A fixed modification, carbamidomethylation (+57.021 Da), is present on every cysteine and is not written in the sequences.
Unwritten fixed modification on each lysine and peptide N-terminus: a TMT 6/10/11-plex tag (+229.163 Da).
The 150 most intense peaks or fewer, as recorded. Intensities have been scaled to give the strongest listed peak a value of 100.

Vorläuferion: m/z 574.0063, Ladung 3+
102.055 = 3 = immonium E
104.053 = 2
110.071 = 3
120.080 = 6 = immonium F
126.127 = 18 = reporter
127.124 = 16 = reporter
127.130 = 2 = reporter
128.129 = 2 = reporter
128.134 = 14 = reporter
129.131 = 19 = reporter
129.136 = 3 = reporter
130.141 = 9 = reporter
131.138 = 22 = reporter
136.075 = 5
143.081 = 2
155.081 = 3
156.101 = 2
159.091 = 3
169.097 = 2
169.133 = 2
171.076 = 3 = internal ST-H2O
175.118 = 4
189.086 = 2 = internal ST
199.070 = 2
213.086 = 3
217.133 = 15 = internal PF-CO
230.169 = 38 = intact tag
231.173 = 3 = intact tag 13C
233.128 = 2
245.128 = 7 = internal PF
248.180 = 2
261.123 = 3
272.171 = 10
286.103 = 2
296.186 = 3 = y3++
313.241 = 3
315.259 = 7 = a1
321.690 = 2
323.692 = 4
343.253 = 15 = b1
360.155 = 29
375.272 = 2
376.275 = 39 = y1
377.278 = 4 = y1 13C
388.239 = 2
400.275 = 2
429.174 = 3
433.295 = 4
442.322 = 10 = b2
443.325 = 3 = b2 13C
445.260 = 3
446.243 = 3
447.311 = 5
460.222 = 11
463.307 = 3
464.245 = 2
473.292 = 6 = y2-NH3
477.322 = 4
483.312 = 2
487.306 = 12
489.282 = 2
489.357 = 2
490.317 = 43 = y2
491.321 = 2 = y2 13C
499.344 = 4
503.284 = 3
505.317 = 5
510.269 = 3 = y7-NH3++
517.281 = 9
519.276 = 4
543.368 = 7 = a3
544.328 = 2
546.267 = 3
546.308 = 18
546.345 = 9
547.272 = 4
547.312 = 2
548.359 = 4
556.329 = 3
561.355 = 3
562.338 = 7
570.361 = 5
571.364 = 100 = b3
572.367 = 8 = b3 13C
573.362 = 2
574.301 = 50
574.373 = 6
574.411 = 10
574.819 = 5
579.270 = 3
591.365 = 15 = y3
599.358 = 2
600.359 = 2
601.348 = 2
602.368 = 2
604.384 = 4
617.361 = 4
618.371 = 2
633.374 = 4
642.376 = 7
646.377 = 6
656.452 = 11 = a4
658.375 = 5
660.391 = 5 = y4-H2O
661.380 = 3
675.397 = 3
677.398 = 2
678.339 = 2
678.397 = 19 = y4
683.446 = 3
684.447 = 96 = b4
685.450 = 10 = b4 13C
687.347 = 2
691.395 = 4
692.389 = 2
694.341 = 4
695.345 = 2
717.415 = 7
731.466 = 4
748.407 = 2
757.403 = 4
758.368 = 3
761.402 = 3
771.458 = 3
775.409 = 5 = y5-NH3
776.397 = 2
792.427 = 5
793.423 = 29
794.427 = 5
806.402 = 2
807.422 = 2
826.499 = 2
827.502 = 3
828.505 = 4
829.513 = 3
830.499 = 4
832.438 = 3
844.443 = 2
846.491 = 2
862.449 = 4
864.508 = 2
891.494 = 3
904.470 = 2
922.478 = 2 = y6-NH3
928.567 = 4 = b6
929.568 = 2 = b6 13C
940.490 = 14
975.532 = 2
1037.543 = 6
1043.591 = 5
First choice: IVEIPFNSTNK 99%
Formula: C73[13C]8H132N16[15N]2O22 | Calculated mass: 1718.9973 Da | Mass error: -0.1 ppm | Share of listed intensity explained: 54% | Protein: Sodium/potassium-transporting ATPase subunit alpha (ATP1A1, A0ABI8A2Q4) | Residues: 507-517 | Taxon: Felis catus | Residues the ladder does not order: P5-F6

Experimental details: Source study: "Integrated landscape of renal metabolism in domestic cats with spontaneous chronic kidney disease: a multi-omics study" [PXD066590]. Sample organism: Felis catus. Conditions of this sample: material: kidney cortex. For digestion, trypsin was used. Mass spectrometer used: Orbitrap Fusion Lumos.